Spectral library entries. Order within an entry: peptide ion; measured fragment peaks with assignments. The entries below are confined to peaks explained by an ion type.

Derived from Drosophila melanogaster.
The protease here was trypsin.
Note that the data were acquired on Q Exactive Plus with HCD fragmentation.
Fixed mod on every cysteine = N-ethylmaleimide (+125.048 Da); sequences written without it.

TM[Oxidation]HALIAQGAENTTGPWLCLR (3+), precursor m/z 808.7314
pk 175.12 13 [y1]
pk 200.10 10 [int(AQ)]
pk 216.10 9 [int(NT)]
pk 244.09 6 [int(EN)]
pk 257.12 7 [int(AQG)]
pk 288.20 9 [y2]
pk 322.19 8 [int(HAL)]
pk 456.74 34 [y6 2+]
pk 457.19 19 [b4]
pk 470.24 16 [b9 2+]
pk 485.25 6 [y7 2+]
pk 516.26 30 [y3]
pk 570.27 36 [b5]
pk 619.36 8 [b6-CH4SO]
pk 629.34 25 [y4]
pk 683.36 35 [b6]
pk 754.39 20 [b7]
pk 815.43 13 [y5]
pk 882.45 18 [b8]
pk 912.48 59 [y6]
pk 939.47 11 [b9]
pk 969.50 100 [y7]
pk 1010.51 15 [b10]
pk 1070.55 73 [y8]
pk 1139.55 12 [b11]
pk 1171.59 20 [y9]
pk 1267.63 6 [y10-H2O]
pk 1268.61 12 [y10-NH3]
pk 1285.64 26 [y10]
pk 1397.66 7 [y11-NH3]
pk 1414.68 12 [y11]
pk 1542.74 6 [y13]
Estimated probability: 0.99